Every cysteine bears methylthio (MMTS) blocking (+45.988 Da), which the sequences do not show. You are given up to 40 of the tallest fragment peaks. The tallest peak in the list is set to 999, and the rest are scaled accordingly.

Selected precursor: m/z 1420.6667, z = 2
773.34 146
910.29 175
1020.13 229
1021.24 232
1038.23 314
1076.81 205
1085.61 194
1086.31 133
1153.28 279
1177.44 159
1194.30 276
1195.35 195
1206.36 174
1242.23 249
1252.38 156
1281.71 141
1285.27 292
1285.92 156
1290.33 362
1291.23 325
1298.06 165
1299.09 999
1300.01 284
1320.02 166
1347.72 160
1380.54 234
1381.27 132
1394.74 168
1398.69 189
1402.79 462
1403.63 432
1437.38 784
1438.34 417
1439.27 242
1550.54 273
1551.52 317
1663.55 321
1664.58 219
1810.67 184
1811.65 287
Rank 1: TQQAIEGSSQFLIGQVDQHHCGWPK
Match confidence: secure, 99%
Other contenders: n/a
Calculated mass: 2839.3170 Da
Share of listed intensity explained: 64%
Bonds covered: 14 of 24
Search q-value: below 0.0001
Precursor neutral mass: 2839.319 Da
Fragment assignments:
773.34 146 y(6)
910.29 175 y(7)
1020.13 229 y(8)-H2O
1021.24 232 y(8)-NH3
1038.23 314 y(8)
1076.81 205 ?
1085.61 194 y(19)(2+)
1086.31 133 ?
1153.28 279 y(9)
1177.44 159 b(11)
1194.30 276 ?
1195.35 195 ?
1206.36 174 y(21)(2+) or b(22)(2+)
1242.23 249 y(22)(2+)
1252.38 156 y(10)
1281.71 141 ?
1285.27 292 ?
1285.92 156 ?
1290.33 362 b(12)
1291.23 325 b(12) M+1
1298.06 165 ?
1299.09 999 b(23)(2+)
1300.01 284 ?
1320.02 166 ?
1347.72 160 b(24)(2+)
1380.54 234 y(11)
1381.27 132 ?
1394.74 168 ?
1398.69 189 ?
1402.79 462 ?
1403.63 432 ?
1437.38 784 y(12)
1438.34 417 y(12) M+1
1439.27 242 ?
1550.54 273 y(13)
1551.52 317 y(13) M+1
1663.55 321 y(14)
1664.58 219 y(14) M+1
1810.67 184 y(15)
1811.65 287 ?

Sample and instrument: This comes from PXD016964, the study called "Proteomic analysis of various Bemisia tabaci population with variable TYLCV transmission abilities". Organism(s): Bemisia tabaci. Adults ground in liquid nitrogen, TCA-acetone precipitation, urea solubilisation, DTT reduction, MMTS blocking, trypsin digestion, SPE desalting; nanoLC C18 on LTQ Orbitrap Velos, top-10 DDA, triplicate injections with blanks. Conditions of this sample: material: whole adult insects; medium: cotton seedlings. Proteins were digested with trypsin. Data were collected on LTQ Orbitrap Velos. Low-resolution MS/MS; allow 0.5 m/z on fragment masses.